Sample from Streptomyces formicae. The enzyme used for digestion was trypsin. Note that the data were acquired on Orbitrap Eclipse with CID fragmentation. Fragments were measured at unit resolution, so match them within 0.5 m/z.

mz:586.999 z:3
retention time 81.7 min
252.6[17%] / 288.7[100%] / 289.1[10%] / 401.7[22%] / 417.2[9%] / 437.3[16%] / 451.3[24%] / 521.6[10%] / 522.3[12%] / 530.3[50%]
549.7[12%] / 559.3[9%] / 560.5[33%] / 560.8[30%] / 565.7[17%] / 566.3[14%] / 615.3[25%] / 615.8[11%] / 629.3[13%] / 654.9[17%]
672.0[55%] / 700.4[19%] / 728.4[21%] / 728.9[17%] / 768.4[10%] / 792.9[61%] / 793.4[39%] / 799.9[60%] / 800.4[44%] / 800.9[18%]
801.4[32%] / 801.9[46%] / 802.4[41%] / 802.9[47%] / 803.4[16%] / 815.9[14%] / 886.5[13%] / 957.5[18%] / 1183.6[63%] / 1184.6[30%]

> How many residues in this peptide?
Its length is 12 residues.

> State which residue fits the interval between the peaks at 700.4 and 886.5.
A gap of 186.1 fits tryptophan (W), residue mass 186.1.

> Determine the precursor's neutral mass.
1757.975 Da [(m/z − 1.00728) × 3].

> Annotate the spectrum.
| m/z | ion |
|---|---|
| 288.7 | b2++ |
| 401.7 | b4++ |
| 417.2 | y3+ |
| 437.3 | b5++ |
| 530.3 | y4+ |
| 559.3 | b2-NH3+ |
| 565.7 | b7++ |
| 615.3 | b8++ |
| 629.3 | y5+ |
| 672.0 | b9++ |
| 700.4 | y6+ |
| 728.4 | b10++ |
| 792.9 | b11++ |
| 802.4 | b4+ |
| 886.5 | y7+ |
| 957.5 | y8+ |
| 1183.6 | y10+ |
| 1184.6 | y10+ isotope |

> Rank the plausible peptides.
(+304.21)-RDPEAWAVLLER
Chance of being right: 99%

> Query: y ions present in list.
y3, y4, y5, y6, y7, y8 and y10.

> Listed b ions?
b2, b4, b5, b7, b8, b9, b10 and b11.

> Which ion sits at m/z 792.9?
The annotation at m/z 792.9 is b11++, which stands for the first 11 residues (RDPEAWAVLLE), charge 2+.

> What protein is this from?
Putative secreted protein (KY5_5704c, A0A291QGI9), residues 133 to 144.